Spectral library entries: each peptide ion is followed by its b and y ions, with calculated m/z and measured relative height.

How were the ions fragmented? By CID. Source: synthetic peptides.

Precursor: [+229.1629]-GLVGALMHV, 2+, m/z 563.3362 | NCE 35
255.145 260 <y2> | 386.186 80 <y3> | 400.276 20 <b2> | 499.344 60 <b3> | 504.797 989 <b8++> |
556.366 20 <b4> | 627.403 140 <b5> | 726.397 10 <y7> | 740.487 400 <b6> | 871.527 999 <b7>

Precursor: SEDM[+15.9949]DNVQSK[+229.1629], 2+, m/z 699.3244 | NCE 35
217.082 10 <b2> | 332.109 20 <b3> | 376.276 240 <y1> | 402.742 10 <y5++> | 460.256 20 <y6++> |
463.308 440 <y2> | 479.144 50 <b4> | 533.774 70 <y7++> | 591.366 999 <y3> | 594.171 70 <b5> |
655.808 90 <y9++> | 690.435 420 <y4> | 708.214 50 <b6> | 804.478 120 <y5> | 807.283 250 <b7> |
919.505 110 <y6> | 935.341 90 <b8> | 1022.373 60 <b9> | 1066.540 20 <y7> | 1181.567 10 <y8>

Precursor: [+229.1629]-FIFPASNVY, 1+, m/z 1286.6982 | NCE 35
377.239 170 <b1> | 490.323 519 <b2> | 637.391 999 <b3> | 650.314 190 <y6> | 734.444 50 <b4> |
797.383 150 <y7> | 805.481 170 <b5> | 892.513 170 <b6> | 910.467 40 <y8> | 1006.556 370 <b7> |
1105.624 470 <b8>

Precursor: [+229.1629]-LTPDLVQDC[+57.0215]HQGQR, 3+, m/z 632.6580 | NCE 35
303.178 30 <y2> | 313.162 100 <y5++> | 343.254 80 <b1> | 360.199 280 <y3> | 393.177 320 <y6++> |
444.302 130 <b2> | 450.691 100 <y7++> | 488.258 360 <y4> | 514.720 170 <y8++> | 541.355 30 <b3> |
564.254 140 <y9++> | 620.796 290 <y10++> | 625.316 140 <y5> | 656.382 759 <b4> | 678.310 10 <y11++> |
704.858 170 <b10++> | 726.836 100 <y12++> | 768.888 360 <b11++> | 769.466 999 <b5> | 777.360 130 <y13++> |
785.347 230 <y6> | 797.398 80 <b12++> | 861.428 320 <b13++> | 868.534 470 <b6> | 900.374 340 <y7> |
996.593 70 <b7> | 1028.433 290 <y8> | 1111.620 190 <b8> | 1127.501 20 <y9> | 1271.650 60 <b9>